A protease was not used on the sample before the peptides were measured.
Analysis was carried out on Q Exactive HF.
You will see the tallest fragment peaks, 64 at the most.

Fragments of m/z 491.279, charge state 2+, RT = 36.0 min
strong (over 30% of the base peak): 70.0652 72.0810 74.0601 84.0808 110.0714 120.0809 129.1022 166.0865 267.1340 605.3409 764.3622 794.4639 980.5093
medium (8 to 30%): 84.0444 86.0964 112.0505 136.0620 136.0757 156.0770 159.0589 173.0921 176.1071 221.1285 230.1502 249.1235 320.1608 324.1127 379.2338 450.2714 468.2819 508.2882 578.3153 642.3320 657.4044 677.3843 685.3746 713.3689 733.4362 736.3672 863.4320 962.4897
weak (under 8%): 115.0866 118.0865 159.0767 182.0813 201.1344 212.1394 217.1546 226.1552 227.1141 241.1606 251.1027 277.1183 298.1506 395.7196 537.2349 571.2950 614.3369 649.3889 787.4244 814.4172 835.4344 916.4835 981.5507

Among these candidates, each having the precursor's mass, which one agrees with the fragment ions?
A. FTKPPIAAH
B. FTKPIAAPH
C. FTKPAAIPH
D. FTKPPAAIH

FTKPPIAAH, labeled A. Matching the b and y ions to the spectrum gives 7 for A, 5 for B, 5 for C and 5 for D.

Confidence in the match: very high, 99%
Labelled peaks:
605.3409 → y6
84.0808 → immonium K-NH3
110.0714 → immonium H
120.0809 → immonium F
70.0652 → immonium P
74.0601 → immonium T
86.0964 → immonium L/I
156.0770 → y1
221.1285 → a2
733.4362 → y7
249.1235 → b2
450.2714 → internal PPIAA
508.2882 → y5
379.2338 → internal PPIA
981.5507 → p
227.1141 → y2
298.1506 → y3